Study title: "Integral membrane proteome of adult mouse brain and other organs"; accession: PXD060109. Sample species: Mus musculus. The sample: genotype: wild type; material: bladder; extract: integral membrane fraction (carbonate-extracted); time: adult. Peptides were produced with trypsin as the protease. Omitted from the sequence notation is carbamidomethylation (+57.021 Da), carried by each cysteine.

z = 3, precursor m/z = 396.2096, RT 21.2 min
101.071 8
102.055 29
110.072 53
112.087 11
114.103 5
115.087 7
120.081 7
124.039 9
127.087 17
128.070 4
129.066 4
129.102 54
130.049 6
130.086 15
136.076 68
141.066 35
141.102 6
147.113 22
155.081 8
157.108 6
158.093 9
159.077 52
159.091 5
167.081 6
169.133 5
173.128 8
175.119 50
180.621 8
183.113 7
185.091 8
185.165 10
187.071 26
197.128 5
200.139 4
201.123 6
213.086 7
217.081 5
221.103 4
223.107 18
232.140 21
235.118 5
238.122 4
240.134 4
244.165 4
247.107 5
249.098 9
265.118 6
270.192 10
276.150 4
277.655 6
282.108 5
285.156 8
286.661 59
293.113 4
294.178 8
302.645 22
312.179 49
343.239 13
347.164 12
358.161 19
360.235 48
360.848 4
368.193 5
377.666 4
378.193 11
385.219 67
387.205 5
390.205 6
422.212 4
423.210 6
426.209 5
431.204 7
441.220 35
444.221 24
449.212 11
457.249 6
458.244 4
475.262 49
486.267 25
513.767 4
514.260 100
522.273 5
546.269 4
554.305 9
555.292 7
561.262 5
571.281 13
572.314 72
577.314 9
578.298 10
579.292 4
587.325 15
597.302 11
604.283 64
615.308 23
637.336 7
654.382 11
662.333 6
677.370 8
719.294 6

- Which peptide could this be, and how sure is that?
  RLDETPDGRK, probability 99%

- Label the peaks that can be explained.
  y1 147.11
y3 360.24
y3^2 180.62
y4 475.26
y5 572.31
y5^2 286.66
b2 270.19
b3 385.22
b4 514.26
b5 615.31
y1-18 129.10
y1-17 130.09
y4-18 457.25
y5-18 554.31
y5-17 555.29
y5-18^2 277.66
b2-17^2 127.09
b3-17 368.19
b5-18 597.30
a4 486.27
prec-18^3 390.21
int LDE 358.16
int PDGR 426.21
imm E 102.06
imm R-17 112.09

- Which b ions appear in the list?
  b2, b3, b4 and b5.

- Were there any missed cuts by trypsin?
  Yes; the enzyme missed 2, after R1 and R9.

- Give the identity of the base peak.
  The signal at m/z 514.260 is annotated b4: the first 4 residues (RLDE), charge 1+.

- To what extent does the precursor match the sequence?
  Error in ppm: -2.7 (calculated m/z 396.2107).